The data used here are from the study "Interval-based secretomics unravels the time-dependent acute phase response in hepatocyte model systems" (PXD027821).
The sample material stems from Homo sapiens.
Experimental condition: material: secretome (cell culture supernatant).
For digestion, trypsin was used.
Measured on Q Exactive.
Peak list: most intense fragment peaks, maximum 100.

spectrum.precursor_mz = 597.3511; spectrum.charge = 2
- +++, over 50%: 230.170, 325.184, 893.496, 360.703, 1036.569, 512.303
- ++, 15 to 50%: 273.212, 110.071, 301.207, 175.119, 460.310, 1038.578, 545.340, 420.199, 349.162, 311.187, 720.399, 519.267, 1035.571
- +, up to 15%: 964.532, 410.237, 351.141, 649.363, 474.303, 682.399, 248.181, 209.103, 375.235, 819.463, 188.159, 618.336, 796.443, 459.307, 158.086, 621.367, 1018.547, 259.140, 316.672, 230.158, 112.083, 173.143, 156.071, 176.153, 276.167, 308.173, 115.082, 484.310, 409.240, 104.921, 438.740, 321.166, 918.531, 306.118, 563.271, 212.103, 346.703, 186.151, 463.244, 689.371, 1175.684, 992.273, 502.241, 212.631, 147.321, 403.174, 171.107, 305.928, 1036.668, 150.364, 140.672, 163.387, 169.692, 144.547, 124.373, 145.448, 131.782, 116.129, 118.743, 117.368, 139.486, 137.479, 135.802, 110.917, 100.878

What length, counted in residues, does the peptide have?
The peptide is 9 residues long.

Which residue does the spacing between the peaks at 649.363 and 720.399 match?
The gap comes to 71.036. The residue that fits is alanine (A), residue mass 71.037.

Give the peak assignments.
175.119 (y_1) | 276.167 (y_2) | 375.235 (y_3) | 474.303 (y_4) | 545.340 (y_5) | 682.399 (y_6) | 796.443 (y_7) | 893.496 (y_8) | 301.207 (b_1) | 512.303 (b_3) | 649.363 (b_4) | 325.184 (b_4²⁺) | 720.399 (b_5) | 360.703 (b_5²⁺) | 819.463 (b_6) | 410.237 (b_6²⁺) | 918.531 (b_7) | 259.140 (y_2-NH3) | 438.740 (y_8-NH3²⁺) | 316.672 (b_4-NH3²⁺) | 273.212 (a_1) | 484.310 (a_3) | 621.367 (a_4) | 209.103 (internal HA) | 212.103 (internal PN) | 308.173 (internal HAV) | 349.162 (internal PNH) | 420.199 (internal PNHA) | 519.267 (internal PNHAV) | 618.336 (internal PNHAVV) | 110.071 (immonium H) | 230.170 (whole tag)

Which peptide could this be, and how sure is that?
(tmt)-APNHAVVTR (prob. 99%)